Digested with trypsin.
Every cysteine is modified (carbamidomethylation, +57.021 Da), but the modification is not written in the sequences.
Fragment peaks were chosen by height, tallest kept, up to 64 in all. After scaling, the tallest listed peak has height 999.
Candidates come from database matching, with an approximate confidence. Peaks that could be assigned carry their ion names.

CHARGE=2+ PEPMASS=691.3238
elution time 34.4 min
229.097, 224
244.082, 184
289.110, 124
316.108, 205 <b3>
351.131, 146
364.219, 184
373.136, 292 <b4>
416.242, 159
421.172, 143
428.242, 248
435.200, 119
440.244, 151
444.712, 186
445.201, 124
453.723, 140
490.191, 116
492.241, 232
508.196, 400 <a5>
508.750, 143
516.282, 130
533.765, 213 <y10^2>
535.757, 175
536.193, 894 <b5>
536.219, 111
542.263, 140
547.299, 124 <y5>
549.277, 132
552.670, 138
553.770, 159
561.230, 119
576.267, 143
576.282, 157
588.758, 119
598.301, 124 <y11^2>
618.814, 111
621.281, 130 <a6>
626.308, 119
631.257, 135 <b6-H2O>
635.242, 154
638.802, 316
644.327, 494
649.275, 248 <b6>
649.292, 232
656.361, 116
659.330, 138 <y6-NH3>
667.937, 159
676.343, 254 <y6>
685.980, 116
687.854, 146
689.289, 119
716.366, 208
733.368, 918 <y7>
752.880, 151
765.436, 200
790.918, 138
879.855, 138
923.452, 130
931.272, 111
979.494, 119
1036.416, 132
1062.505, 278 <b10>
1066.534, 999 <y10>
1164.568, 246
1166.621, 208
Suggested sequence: DAEGYLGEKVTEA
Assignment confidence: near certain
Chemical formula: C59H92N14O24
Calculated mass: 1380.6409 Da
Mass error: -5.7 ppm
Matched intensity: 40%
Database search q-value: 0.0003
Residues the ladder does not order: D1-A2, K9-V10, T11-A13